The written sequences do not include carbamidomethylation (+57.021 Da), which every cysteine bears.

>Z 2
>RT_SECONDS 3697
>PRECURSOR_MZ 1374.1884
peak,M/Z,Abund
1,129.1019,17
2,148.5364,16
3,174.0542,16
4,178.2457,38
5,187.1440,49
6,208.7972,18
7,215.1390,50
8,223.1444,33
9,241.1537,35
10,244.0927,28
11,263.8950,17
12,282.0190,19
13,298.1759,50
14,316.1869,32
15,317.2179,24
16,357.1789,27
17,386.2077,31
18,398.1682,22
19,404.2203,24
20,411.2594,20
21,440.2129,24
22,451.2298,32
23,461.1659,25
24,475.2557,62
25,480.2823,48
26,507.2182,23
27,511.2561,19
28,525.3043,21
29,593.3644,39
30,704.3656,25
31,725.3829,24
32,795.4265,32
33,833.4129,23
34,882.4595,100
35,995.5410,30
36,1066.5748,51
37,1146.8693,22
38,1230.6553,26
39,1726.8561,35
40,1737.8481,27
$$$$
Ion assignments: 129.1019 (y1-H2O) | 187.1440 (a2) | 215.1390 (b2) | 244.0927 (QD internal) | 298.1759 (b3-H2O) | 316.1869 (b3) | 317.2179 (y3) | 357.1789 (LQD internal) | 411.2594 (b4-H2O) | 480.2823 (y4) | 593.3644 (y5) | 725.3829 (b7-H2O) | 795.4265 (y7) | 882.4595 (y8) | 995.5410 (y9) | 1066.5748 (y10) | 1726.8561 (y16-CH4SO)
Suggested sequence: TLTLQDATIEGDIM[+15.9949]YAISSDIYGLK
Match probability: 90%
Competing matches: none close
Mods: oxidation on M14 | Elemental formula: C121H195N27O43S | Monoisotopic mass: 2746.3623 Da | Precursor mass error: -0.0 ppm | Bond coverage: 9 of 24 | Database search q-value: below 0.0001

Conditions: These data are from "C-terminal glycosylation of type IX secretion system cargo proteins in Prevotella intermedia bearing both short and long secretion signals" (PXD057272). The sample material stems from Prevotella intermedia ATCC 25611 = DSM 20706. Conditions of this sample: strain: ATCC 25611; medium: brain-heart infusion and tryptic soy broth with hemin, vitamin K and cysteine; time: 24 h growth. Proteolysis: trypsin. The peptides were measured on Orbitrap Fusion Lumos.